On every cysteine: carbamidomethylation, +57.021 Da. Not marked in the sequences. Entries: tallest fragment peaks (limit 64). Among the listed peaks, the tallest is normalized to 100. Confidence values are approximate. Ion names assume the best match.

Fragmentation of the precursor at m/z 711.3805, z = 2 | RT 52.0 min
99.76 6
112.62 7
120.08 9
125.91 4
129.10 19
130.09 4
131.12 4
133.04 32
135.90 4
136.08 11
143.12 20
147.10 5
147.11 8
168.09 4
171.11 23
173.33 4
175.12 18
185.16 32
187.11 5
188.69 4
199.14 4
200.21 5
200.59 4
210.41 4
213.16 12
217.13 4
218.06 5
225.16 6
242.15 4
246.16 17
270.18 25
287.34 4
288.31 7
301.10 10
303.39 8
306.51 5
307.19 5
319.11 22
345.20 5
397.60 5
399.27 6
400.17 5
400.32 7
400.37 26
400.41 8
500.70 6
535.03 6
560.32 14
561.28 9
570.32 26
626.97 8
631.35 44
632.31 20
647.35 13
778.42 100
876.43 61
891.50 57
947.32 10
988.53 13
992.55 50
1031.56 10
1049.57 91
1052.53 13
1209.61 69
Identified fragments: 175.12 (y1 +R) | 560.32 (y5) | 631.35 (y6 +A) | 778.42 (y7 +F) | 891.50 (y8 +L) | 992.55 (y9 +T) | 1049.57 (y10 +G) | 1209.61 (y11 +C) | 213.16 (b2 +VL) | 1031.56 (y10-H2O) | 185.16 (a2) | 345.20 (a3) | 218.06 (int(CG)) | 301.10 (int(CGT-H2O)) | 319.11 (int(CGT)) | 120.08 (F immonium) | 133.04 (C(cam) immonium)
Possible sequences:
1. VLCGTLFAGQTVR (confidence 99%)
From protein: 116 kDa U5 small nuclear ribonucleoprotein component (A0A3Q0KJE0) | Taxon: Schistosoma mansoni | Precursor neutral mass: 1420.746 Da
Probable second peptide in the scan: KPSTGVPTGTSEDPFAWEAR, charge 3, m/z 711.68; its peaks: 246.16 (y2) | 561.28 (y4) | 570.32 (b6) | 632.31 (y5) | 876.43 (y7)

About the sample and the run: Sampled organism(s): Schistosoma mansoni. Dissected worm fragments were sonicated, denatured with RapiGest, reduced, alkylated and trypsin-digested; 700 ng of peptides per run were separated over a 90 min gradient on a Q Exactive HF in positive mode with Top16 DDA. Sample conditions: material: esophageal fragment of adult worm; time: adult, 45 days after mouse infection. Proteolysis: trypsin. MS instrument: Q Exactive HF.